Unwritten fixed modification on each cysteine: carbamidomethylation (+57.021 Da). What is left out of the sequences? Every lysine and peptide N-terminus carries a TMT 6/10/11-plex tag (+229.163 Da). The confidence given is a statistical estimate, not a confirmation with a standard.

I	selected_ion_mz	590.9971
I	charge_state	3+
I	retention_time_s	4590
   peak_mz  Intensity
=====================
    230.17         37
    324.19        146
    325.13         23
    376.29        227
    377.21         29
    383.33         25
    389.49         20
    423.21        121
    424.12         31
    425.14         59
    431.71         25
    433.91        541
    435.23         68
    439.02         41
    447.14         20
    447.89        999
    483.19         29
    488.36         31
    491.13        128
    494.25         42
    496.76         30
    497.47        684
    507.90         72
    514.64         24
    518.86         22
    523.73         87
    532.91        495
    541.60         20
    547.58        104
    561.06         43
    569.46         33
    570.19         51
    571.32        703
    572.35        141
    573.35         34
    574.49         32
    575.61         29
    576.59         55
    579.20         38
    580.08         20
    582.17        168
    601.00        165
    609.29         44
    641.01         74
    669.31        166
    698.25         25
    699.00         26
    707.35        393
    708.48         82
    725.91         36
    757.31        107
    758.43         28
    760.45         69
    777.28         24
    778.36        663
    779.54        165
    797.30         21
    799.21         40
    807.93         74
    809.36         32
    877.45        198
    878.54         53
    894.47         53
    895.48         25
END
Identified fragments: 376.29 y1 +K, 491.13 y2 +D, 707.35 y4 +N(+0.98)T, 778.36 y5 +A, 877.45 y6 +V, 507.90 y7 2+ +H, 601.00 y8 2+ +W, 571.32 b3 +ILD, 757.31 b4 +W, 894.47 b5 +H, 447.89 b5 2+, 497.47 b6 2+ +V, 532.91 b7 2+ +A, 523.73 b7-H2O 2+, 377.21 y1 13C, 572.35 b3 13C, 708.48 y4 13C, 758.43 b4 13C, 779.54 y5 13C, 878.54 y6 13C, 895.48 b5 13C
ID: ILDWHVAN(+0.98)TDK
Assignment confidence: 95%
Elemental formula: C75[13C]8H129N17[15N]2O23
Calculated mass: 1769.9718 Da
Precursor error: -1.3 ppm
Intensity explained: 68%
Protein's organism: Homo sapiens
Measured neutral mass: 1769.969 Da

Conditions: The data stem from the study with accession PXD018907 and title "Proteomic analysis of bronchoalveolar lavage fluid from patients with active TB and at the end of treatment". Biological source: Homo sapiens. The sample: material: bronchoalveolar lavage fluid supernatant; mixed groups: active TB pretreatment and end of treatment in one TMT set; extract: albumin and IgG depleted, C18 StageTip fractionated peptides; fraction: fraction 5. Digestion protease: trypsin. The instrument was Orbitrap Fusion Lumos, and the fragmentation method was CID. Fragment masses are of low resolution, good to about 0.5 m/z.